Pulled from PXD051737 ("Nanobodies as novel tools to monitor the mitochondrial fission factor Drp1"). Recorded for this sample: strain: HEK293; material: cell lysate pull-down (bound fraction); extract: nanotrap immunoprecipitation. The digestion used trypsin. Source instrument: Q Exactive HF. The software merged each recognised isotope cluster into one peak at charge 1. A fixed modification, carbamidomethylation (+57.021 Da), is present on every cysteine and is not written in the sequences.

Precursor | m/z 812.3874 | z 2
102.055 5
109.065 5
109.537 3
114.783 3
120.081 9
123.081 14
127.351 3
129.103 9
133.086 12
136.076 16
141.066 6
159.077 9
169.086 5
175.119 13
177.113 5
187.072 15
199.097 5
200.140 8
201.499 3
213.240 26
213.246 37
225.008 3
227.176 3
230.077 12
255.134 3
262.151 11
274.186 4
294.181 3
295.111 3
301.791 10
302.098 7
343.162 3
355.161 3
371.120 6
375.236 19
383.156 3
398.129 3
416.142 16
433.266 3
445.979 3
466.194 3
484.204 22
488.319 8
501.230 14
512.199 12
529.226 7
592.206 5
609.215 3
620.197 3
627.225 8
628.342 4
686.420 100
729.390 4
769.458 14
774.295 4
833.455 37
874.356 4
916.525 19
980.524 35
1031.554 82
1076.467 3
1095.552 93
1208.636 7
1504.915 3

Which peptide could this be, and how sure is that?
1) GEDNIDFM[Oxidation]PTILSR [firm]

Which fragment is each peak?
175.119 -> y1; 262.151 -> y2; 375.236 -> y3; 488.319 -> y4; 686.420 -> y6; 833.455 -> y7; 980.524 -> y8; 1095.552 -> y9; 1208.636 -> y10; 187.072 -> b2; 302.098 -> b3; 416.142 -> b4; 529.226 -> b5; 769.458 -> y7-CH4SO; 916.525 -> y8-CH4SO; 1031.554 -> y9-CH4SO; 398.129 -> b4-H2O; 512.199 -> b5-NH3; 627.225 -> b6-NH3; 774.295 -> b7-NH3; 874.356 -> b8-CH4SO; 159.077 -> a2; 501.230 -> a5; 227.176 -> int(IL); 230.077 -> int(DN); 295.111 -> int(FM[Oxidation]); 343.162 -> int(DNI); 102.055 -> imm(E); 120.081 -> imm(F)